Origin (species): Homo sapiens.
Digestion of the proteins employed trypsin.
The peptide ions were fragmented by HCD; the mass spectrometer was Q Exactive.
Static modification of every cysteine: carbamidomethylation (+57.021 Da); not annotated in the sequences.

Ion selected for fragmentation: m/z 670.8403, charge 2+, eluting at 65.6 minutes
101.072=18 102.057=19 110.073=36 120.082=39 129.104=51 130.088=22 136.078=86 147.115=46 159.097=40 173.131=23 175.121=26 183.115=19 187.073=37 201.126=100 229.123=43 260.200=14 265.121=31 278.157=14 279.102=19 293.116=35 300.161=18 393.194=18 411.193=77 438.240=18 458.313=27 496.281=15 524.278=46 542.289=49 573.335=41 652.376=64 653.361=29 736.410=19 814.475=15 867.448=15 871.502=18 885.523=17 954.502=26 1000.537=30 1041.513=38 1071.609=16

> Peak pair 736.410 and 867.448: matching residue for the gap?
Gap 131.038: methionine (M), residue mass 131.040.

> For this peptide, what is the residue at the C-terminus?
Lysine (K)

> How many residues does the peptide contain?
13 residues long.

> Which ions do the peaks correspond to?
[(129.104, "y1-H2O"), (130.088, "y1-NH3"), (136.078, "imm(Y)"), (147.115, "y1"), (187.073, "b2"), (300.161, "b3"), (438.240, "y4"), (736.410, "y7"), (867.448, "y8"), (1041.513, "y10")]

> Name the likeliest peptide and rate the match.
DALSSMANIAGYK, very strong, 99%

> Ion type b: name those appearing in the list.
b2 and b3.

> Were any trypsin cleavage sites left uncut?
No missed cleavages.

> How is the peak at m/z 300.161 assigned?
m/z 300.161 is due to b3, that is, the first 3 residues (DAL), charge 1+.

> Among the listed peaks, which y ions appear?
y1, y4, y7, y8 and y10.